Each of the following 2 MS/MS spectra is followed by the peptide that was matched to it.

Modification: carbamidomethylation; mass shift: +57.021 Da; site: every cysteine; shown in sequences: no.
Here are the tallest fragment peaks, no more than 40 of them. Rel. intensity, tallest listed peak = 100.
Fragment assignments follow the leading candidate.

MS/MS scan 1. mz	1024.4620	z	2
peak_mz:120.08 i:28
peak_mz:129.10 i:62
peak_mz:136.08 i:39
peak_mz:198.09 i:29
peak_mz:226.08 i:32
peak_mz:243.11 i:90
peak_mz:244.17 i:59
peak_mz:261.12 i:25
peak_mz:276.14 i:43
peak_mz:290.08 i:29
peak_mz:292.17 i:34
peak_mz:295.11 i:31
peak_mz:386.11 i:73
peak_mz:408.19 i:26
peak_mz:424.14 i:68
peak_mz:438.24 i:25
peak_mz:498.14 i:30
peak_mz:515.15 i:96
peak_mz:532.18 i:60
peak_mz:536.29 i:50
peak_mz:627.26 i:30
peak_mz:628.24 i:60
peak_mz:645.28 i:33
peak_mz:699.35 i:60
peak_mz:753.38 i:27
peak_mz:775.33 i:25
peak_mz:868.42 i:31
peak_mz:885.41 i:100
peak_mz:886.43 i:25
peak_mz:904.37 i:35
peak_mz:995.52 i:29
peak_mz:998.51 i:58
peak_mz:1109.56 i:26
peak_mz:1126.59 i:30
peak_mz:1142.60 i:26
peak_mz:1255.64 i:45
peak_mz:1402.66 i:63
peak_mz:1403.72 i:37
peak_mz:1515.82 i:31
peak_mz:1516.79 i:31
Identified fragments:
| m/z | ion |
|---|---|
| 261.12 | y2 +QN |
| 408.19 | y3 +F |
| 536.29 | y4 +K |
| 699.35 | y5 +Y |
| 885.41 | y7 +GE |
| 998.51 | y8 +L |
| 1402.66 | y11 +FEQ |
| 243.11 | b2 +QN |
| 532.18 | b4 +CE |
| 226.08 | b2-NH3 |
| 386.11 | b3-NH3 |
| 515.15 | b4-NH3 |
| 627.26 | b5-H2O |
| 628.24 | b5-NH3 |
| 276.14 | int FQ |
| 290.08 | int CE |
| 292.17 | int YK |
| 120.08 | imm(F) |
| 136.08 | imm(Y) |
Peptide call: QNCELFEQLGEYKFQN via the M+1 peak - 0.90
Species: Homo sapiens; Measured neutral mass: 2046.909 Da (M+1 peak)

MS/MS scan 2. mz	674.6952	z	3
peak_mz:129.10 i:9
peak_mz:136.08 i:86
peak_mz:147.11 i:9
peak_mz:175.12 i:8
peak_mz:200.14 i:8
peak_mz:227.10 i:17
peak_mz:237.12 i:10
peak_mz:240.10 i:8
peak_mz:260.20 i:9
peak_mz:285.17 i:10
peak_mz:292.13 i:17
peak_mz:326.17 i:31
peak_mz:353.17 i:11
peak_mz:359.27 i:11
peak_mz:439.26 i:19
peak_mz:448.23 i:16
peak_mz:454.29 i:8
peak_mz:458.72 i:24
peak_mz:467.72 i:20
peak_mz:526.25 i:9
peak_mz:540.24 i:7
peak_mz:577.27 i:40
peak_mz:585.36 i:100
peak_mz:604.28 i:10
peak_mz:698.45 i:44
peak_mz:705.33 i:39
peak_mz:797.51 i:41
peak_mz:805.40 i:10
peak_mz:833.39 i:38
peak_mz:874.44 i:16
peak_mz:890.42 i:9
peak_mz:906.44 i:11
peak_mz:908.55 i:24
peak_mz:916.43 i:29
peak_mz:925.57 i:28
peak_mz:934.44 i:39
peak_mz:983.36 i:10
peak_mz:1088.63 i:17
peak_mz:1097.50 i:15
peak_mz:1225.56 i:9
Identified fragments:
| m/z | ion |
|---|---|
| 147.11 | y1 +K |
| 260.20 | y2 +I |
| 359.27 | y3 +V |
| 585.36 | y5 +PE |
| 698.45 | y6 +I |
| 797.51 | y7 +V |
| 925.57 | y8 +Q |
| 1088.63 | y9 +Y |
| 285.17 | b2 +RQ |
| 448.23 | b3 +Y |
| 577.27 | b4 +E |
| 705.33 | b5 +Q |
| 353.17 | b5 2+ |
| 833.39 | b6 +Q |
| 934.44 | b7 +T |
| 467.72 | b7 2+ |
| 1097.50 | b8 +Y |
| 1225.56 | b9 +Q |
| 129.10 | y1-H2O |
| 908.55 | y8-NH3 |
| 454.29 | y8-H2O 2+ |
| 916.43 | b7-H2O |
| 458.72 | b7-H2O 2+ |
| 540.24 | b8-H2O 2+ |
| 604.28 | b9-H2O 2+ |
| 805.40 | a6 |
| 906.44 | a7 |
| 227.10 | int PE |
| 292.13 | int QY |
| 326.17 | int PEV |
| 439.26 | int VIPE |
| 136.08 | imm(Y) |
Peptide call: RQYEQQTYQVIPEVIK - 0.99
Species: Homo sapiens; Measured neutral mass: 2021.064 Da

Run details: The sample was taken from Homo sapiens. Fragment ions were generated by HCD.